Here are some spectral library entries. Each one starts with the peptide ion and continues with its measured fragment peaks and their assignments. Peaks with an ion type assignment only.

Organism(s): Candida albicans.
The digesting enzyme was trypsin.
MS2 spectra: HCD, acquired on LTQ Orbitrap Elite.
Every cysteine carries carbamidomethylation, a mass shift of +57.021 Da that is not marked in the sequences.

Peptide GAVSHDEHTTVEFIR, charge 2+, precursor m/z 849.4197
110.07:78 H immonium
120.08:24 F immonium
175.12:88 y1
225.10:37 int(SH)
228.14:29 b3
253.09:38 int(HD)
340.13:34 int(SHD)
424.23:40 a5
434.22:25 b5-H2O
435.27:47 y3
452.23:27 b5
477.24:23 int(TVEF)
564.32:33 y4
567.25:51 b6
692.34:82 y11++
696.30:38 b7
726.85:27 y12-H2O++
735.85:89 y12++
764.43:47 y6
785.39:24 y13++
840.41:54 parent-H2O++
865.48:74 y7
1002.54:87 y8
1131.58:69 y9
1246.61:100 y10
1383.68:34 y11
1470.71:26 y12
ID confidence: very high

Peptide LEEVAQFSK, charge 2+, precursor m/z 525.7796
101.07:10 Q immonium
102.06:29 E immonium
120.08:16 F immonium
129.10:33 y1-H2O
130.09:10 y1-NH3
147.11:23 y1
215.14:100 a2
234.15:19 y2
243.14:53 b2
299.17:12 int(VAQ)
372.18:12 b3
381.21:34 y3
492.25:12 y4-NH3
509.28:12 y4
580.31:38 y5
679.38:22 y6
790.42:12 y7-H2O
808.42:42 y7
937.47:18 y8
ID confidence: very high

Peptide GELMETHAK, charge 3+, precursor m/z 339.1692
102.06:67 E immonium
104.05:47 M immonium
110.07:77 H immonium
129.10:20 y1-H2O
130.09:12 y1-NH3
147.11:15 y1
159.08:100 a2
181.11:9 int(HA-CO)
187.07:37 b2
209.10:30 int(HA)
211.12:10 int(TH-CO)
218.15:17 y2
239.12:25 int(TH)
284.15:13 y5-H2O++
310.15:12 int(THA)
350.15:23 int(ETH-H2O)
355.21:28 y3
368.16:20 int(ETH)
439.19:13 int(ETHA)
456.26:30 y4
567.29:18 y5-H2O
585.30:47 y5
716.34:35 y6
ID confidence: very high